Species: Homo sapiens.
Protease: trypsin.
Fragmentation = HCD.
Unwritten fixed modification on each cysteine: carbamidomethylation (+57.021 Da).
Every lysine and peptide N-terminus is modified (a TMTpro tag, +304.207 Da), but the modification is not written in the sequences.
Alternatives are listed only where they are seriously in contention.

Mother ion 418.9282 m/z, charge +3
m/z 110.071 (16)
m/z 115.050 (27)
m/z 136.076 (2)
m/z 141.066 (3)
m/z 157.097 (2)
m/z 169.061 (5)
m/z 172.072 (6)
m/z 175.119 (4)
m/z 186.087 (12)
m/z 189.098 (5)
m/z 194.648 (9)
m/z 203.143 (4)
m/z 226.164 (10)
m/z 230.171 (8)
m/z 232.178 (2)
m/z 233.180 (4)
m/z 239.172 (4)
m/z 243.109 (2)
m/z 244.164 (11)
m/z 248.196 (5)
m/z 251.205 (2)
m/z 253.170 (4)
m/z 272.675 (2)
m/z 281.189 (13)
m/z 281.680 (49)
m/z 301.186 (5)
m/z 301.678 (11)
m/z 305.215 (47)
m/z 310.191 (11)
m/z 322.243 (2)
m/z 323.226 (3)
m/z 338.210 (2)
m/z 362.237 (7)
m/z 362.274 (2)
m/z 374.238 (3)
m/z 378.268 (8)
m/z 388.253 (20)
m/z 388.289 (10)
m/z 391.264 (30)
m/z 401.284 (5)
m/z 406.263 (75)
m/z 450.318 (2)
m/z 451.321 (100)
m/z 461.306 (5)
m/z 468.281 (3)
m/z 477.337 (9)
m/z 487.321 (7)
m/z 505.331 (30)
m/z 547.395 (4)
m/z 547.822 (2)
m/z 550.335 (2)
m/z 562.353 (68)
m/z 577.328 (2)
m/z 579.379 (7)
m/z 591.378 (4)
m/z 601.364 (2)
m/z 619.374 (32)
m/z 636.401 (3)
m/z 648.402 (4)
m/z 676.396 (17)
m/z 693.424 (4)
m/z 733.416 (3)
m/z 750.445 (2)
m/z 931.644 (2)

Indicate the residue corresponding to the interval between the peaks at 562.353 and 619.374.
The gap equals 57.021 and corresponds to glycine (G), which has a residue mass of 57.021.

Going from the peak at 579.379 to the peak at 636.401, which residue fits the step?
gap=57.022; residue=glycine (G); residue mass=57.021

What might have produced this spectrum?
TVGGGQK (0.99)

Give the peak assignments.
{"115.050": "int GG", "157.097": "int VG", "172.072": "int GGG", "186.087": "int GQ", "226.164": "y1^2+", "243.109": "int GGQ", "281.680": "y2-17^2+", "305.215": "whole tag", "310.191": "y3-17^2+", "378.268": "a1", "406.263": "b1", "451.321": "y1", "477.337": "a2", "487.321": "b2-18", "505.331": "b2", "562.353": "b3", "579.379": "y2", "591.378": "a4", "601.364": "b4-18", "619.374": "b4", "636.401": "y3", "648.402": "a5", "676.396": "b5", "693.424": "y4", "733.416": "y5-17", "750.445": "y5"}

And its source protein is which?
Multifunctional procollagen lysine hydroxylase and glycosyltransferase LH3 (PLOD3, O60568), residues 83 to 89.

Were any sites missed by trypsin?
Count: 0.

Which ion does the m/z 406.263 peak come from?
The ion b1 gives the peak at m/z 406.263; it corresponds to the first residue (T), charge 1+.